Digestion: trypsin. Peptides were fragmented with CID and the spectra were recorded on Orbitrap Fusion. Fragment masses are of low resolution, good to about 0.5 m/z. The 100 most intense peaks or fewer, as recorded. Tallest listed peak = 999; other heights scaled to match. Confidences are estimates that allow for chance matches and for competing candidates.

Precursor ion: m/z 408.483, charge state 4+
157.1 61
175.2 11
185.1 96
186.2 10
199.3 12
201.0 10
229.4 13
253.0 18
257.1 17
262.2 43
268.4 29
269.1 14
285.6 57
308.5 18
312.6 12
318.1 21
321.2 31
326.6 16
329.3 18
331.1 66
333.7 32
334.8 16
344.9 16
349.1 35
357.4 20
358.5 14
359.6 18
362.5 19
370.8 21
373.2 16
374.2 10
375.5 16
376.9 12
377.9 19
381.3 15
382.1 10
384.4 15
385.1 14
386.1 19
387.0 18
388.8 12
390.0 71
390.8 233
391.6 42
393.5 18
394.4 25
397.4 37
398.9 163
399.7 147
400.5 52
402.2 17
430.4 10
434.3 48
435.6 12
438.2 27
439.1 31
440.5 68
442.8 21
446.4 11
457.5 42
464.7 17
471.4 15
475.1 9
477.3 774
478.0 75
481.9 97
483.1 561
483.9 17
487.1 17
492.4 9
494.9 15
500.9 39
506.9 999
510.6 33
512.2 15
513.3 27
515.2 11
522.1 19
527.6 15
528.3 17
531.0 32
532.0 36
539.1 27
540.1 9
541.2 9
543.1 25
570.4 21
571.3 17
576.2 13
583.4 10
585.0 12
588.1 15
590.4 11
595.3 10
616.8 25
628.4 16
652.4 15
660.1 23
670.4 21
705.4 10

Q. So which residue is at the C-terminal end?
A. That is arginine (R).

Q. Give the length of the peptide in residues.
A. Peptide length = 14 residues.

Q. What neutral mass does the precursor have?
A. Mass (neutral) 1629.903 Da, computed as (m/z − 1.00728) × 4.

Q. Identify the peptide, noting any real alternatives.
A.
#1 LAQEKVSNTLRESR (confidence 99%)

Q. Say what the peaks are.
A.
262.2 y2
481.9 y8^2
483.1 y12^3
506.9 y13^3
185.1 b2
570.4 b5
477.3 b9-H2O^2 or y12-H2O^3

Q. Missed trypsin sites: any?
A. 2, on the C-terminal side of K5 and R11.

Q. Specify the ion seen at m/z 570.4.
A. Peak at m/z 570.4, assigned b5: the first 5 residues (LAQEK), charge 1+.

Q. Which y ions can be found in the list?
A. y2, y8, y12 and y13.